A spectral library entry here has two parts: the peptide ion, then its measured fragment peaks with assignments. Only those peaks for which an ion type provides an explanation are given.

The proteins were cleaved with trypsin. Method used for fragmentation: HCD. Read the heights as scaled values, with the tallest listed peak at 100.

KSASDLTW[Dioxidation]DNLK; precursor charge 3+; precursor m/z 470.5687
129.102 19 y1-H2O
130.086 6 y1-NH3
131.081 5 int(SA-CO)
147.113 12 y1
159.076 6 int(SA)
198.124 1 b2-H2O
199.108 3 b2-NH3
215.139 1 int(LT)
216.134 2 b2
230.077 4 int(DN)
246.108 1 int(SAS)
260.197 7 y2
269.161 1 b3-H2O
270.145 2 b3-NH3
274.103 1 int(ASD)
287.172 3 b3
320.125 3 int(TW[Dioxidation])
334.104 3 int(W[Dioxidation]D)
343.180 3 b7-H2O(2+)
343.675 2 b7-NH3(2+)
352.185 5 b7(2+)
354.172 2 y5(2+)
356.193 5 b4-H2O
357.214 2 y3-NH3
361.136 5 int(SASD)
374.204 4 b4
374.240 11 y3
387.188 2 int(ASDL)
395.691 2 y6-H2O(2+)
404.696 16 y6(2+)
435.152 1 int(TW[Dioxidation]D)
448.147 5 int(W[Dioxidation]DN)
452.233 2 y7-H2O(2+)
461.238 3 y7(2+)
464.566 15 parent-H2O(3+)
472.206 2 b5-NH3
472.239 2 y4-NH3
489.232 100 b5
489.268 32 y4
509.744 2 y8-H2O(2+)
549.195 3 int(TW[Dioxidation]DN)
553.262 4 y9-H2O(2+)
561.231 3 int(W[Dioxidation]DNL)
574.321 5 a6
584.305 8 b6-H2O
588.782 2 y10-H2O(2+)
589.283 2 y10-H2O(2+) M+1
602.316 44 b6
623.292 2 b11-H2O(2+)
623.793 3 b11-H2O(2+) M+1
632.298 4 b11(2+)
632.799 5 b11(2+) M+1
685.353 4 b7-H2O
689.327 2 y5-H2O
690.311 11 y5-NH3
703.368 5 b7
707.338 56 y5
790.375 4 y6-H2O
808.385 51 y6
903.457 2 y7-H2O
921.465 1 y7
1018.482 2 y8-H2O
1105.516 2 y9-H2O
Assignment confidence: probable